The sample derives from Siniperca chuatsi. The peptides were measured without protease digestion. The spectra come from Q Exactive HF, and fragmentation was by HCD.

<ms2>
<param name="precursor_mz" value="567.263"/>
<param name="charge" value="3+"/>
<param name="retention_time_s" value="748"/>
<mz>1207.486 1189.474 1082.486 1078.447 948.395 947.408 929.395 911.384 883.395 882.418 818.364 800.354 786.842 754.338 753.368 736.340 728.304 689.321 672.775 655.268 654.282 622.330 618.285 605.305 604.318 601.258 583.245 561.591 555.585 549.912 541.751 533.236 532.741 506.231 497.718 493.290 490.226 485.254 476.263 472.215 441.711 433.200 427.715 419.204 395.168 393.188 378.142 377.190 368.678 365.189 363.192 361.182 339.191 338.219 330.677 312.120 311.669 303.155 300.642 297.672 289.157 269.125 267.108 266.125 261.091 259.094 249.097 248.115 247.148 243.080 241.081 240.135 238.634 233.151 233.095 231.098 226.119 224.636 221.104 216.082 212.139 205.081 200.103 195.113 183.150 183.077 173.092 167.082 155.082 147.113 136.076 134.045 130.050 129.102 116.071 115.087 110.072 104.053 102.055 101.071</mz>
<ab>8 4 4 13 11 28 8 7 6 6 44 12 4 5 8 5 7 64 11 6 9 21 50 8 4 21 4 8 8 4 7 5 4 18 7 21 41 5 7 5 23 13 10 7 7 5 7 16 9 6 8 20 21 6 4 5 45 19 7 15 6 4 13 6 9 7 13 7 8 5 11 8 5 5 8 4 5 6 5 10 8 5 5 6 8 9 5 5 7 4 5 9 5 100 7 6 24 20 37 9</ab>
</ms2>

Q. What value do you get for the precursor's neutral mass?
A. It is 1698.767 Da, since (m/z − 1.00728) × 3 gives that value.

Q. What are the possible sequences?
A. KVQHEMEEAQERAD 0.99

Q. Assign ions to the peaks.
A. 689.321: y6, 618.285: y5, 311.669: b5 2+, 818.364: y7, 490.226: y4, 102.055: E immonium, 947.408: y8, 110.072: H immonium, 441.711: b7 2+, 622.330: b5, 601.258: y5-NH3, 493.290: b4, 361.182: y3, 104.053: M immonium, 303.155: b5-NH3 2+, 506.231: b8 2+, 377.190: b6 2+, 267.108: internal HE, 1078.447: y9, 249.097: internal HE-H2O, 433.200: b7-NH3 2+, 800.354: y7-H2O, 241.081: internal EE-H2O, 672.775: y11 2+, 134.045: y1, 368.678: b6-NH3 2+, 101.071: Q immonium, 261.091: internal EM, 561.591: parent-NH3 3+, 929.395: y8-H2O, 233.095: internal EM-CO, 753.368: b6, 1207.486: y10, 247.148: b4 2+, 605.305: b5-NH3, 259.094: internal EE, 476.263: b4-NH3, 497.718: b8-NH3 2+, 395.168: internal QHE, 728.304: y12-NH3 2+, 300.642: y5-H2O 2+, 541.751: b9 2+, 266.125: internal QH, 338.219: b3-H2O, 882.418: b7, 533.236: b9-NH3 2+, 200.103: internal AQ, 238.634: b4-NH3 2+, 243.080: internal EM-H2O, 205.081: y2, 736.340: b6-NH3, 472.215: y4-H2O, 1189.474: y10-H2O, 604.318: b5-H2O, 1082.486: b9, 231.098: internal EE-CO, 532.741: b9-H2O 2+